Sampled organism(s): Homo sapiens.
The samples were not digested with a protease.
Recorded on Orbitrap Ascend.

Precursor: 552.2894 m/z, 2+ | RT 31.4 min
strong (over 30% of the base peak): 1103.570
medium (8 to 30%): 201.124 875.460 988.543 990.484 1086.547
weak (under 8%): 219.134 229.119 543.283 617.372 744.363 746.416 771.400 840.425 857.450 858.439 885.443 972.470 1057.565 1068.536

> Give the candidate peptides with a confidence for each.
DLEERKNSL
How sure: 99%

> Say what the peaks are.
219.13 y2 +SL
617.37 y5 +RKN
746.42 y6 +E
875.46 y7 +E
988.54 y8 +L
229.12 b2 +DL
771.40 b6
885.44 b7 +N
972.47 b8 +S
857.45 y7-H2O
858.44 y7-NH3
201.12 a2
543.28 p-H2O²⁺
1103.57 p

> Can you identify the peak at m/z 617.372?
The ion y5 gives the peak at m/z 617.372; it corresponds to the last 5 residues (RKNSL), charge 1+.

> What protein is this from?
Gem-associated protein 6 (GEMIN6, Q8WXD5), residues 98 to 106.